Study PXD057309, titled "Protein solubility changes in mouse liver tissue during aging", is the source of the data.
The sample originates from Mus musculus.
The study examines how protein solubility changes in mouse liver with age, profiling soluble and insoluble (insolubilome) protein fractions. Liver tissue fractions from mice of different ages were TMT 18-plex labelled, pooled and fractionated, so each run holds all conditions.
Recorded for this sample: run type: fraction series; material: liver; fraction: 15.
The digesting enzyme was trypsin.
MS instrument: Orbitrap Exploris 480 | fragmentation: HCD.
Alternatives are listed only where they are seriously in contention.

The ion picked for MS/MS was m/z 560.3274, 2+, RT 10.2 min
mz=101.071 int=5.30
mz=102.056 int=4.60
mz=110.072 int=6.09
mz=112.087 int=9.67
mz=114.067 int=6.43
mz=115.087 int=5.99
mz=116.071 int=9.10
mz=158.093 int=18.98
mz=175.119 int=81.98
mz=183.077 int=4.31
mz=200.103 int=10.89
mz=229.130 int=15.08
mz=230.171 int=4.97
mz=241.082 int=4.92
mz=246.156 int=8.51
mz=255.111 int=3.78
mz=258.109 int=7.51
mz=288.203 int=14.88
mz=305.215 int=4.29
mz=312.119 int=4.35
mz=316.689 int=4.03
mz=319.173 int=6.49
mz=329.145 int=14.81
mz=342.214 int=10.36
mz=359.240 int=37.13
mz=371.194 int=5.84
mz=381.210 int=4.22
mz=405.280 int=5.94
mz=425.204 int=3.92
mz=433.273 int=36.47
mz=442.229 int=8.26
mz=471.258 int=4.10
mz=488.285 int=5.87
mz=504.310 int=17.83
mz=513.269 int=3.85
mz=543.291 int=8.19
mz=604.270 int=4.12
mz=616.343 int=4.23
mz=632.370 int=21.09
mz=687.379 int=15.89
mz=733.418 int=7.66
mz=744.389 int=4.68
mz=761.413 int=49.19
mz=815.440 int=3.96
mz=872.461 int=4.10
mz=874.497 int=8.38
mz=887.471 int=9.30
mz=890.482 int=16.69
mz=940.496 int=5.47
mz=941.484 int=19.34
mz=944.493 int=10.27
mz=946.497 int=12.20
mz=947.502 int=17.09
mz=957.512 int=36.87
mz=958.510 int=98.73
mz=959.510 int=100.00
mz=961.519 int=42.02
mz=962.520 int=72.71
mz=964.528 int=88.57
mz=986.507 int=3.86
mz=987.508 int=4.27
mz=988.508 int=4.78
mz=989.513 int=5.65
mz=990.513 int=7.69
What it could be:
1) [TMTpro]-QAQELAR: low, 50%
2) [TMTpro]-QAQEIAR: low, 50%
The I/L forms fit the peaks equally well.
Observed mass: 1118.640 Da
Fragment matches, taking the likeliest candidate:
y1	175.119
y2	246.156
y3	359.240
y4	488.285
y5	616.343
y6	687.379
b1	433.273
b2	504.310
b3	632.370
b4	761.413
b5	874.497
y1-NH3	158.093
y2-NH3	229.130
y3-NH3	342.214
y4-NH3	471.258
b4-NH3	744.389
a1	405.280
a4	733.418
internal AQE	329.145
internal QEL	371.194
internal AQEL	442.229
imm. Q	101.071
imm. E	102.056
imm. R-NH3	112.087
whole tag	305.215